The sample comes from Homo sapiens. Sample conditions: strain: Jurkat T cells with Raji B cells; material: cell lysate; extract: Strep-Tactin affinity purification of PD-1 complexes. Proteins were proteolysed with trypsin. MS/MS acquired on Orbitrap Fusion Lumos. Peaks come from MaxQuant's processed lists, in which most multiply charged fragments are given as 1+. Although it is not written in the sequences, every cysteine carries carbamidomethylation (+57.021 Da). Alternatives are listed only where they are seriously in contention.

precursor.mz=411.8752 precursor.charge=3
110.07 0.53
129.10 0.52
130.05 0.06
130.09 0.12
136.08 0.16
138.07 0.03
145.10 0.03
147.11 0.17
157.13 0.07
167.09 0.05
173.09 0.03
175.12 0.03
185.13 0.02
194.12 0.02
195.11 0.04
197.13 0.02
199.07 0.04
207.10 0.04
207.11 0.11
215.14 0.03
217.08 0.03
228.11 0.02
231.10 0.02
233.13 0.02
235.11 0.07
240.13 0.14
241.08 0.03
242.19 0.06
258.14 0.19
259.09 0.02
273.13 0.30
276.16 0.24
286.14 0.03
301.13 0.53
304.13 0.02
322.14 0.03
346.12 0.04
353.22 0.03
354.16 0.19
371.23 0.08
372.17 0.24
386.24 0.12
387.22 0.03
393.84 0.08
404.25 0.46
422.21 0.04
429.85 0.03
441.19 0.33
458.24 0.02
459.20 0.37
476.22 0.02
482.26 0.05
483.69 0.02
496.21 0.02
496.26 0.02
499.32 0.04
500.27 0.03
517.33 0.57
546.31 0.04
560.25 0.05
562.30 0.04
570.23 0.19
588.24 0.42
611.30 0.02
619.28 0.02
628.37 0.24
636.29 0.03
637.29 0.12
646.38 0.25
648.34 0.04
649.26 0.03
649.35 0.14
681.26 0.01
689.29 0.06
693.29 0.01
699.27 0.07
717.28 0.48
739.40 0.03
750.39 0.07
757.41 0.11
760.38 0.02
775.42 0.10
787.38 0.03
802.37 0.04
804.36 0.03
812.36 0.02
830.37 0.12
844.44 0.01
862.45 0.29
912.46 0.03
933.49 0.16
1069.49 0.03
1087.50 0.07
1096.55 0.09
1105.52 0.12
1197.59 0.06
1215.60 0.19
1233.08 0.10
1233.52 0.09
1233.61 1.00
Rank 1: HYASEEIKEK
Probability correct: 0.99
Chemical formula: C54H84N14O19
Calculated monoisotopic mass: 1232.6037 Da
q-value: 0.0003
From protein: Spectrin beta chain, non-erythrocytic 1 (SPTBN1, Q01082)
Location: 1982-1991
Protein's organism: Homo sapiens
Precursor neutral mass: 1232.604 Da
Order taken from the database: none
Ion assignments: imm. H (110.07) | y1-H2O+ (129.10) | y1-NH3+ (130.09) | imm. Y (136.08) | y1+ (147.11) | y3-NH3++ (194.12) | internal SE-H2O (199.07) | internal YA-CO (207.11) | internal SE (217.08) | internal EE-CO (231.10) | internal YA (235.11) | internal EE-H2O (241.08) | internal IK (242.19) | y2-H2O+ (258.14) | internal EE (259.09) | a2+ (273.13) | y2+ (276.16) | b2+ (301.13) | internal YAS-H2O (304.13) | internal YAS (322.14) | internal SEE (346.12) | internal EIK-H2O (353.22) | b3-H2O+ (354.16) | internal EIK (371.23) | b3+ (372.17) | y3-H2O+ (386.24) | y3-NH3+ (387.22) | y3+ (404.25) | b4-H2O+ (441.19) | y8-H2O++ (458.24) | b4+ (459.20) | y4-H2O+ (499.32) | internal EEIK (500.27) | y4+ (517.33) | a5+ (560.25) | b5-H2O+ (570.23) | b5+ (588.24) | y5-H2O+ (628.37) | y5+ (646.38) | a6+ (689.29) | b6-H2O+ (699.27) | b6+ (717.28) | y6-H2O+ (757.41) | y6+ (775.42) | a7+ (802.37) | b7-H2O+ (812.36) | b7+ (830.37) | y7-H2O+ (844.44) | y7+ (862.45) | y8+ (933.49) | b9-H2O+ (1069.49) | b9+ (1087.50) | y9+ (1096.55) | precursor+ (1233.61)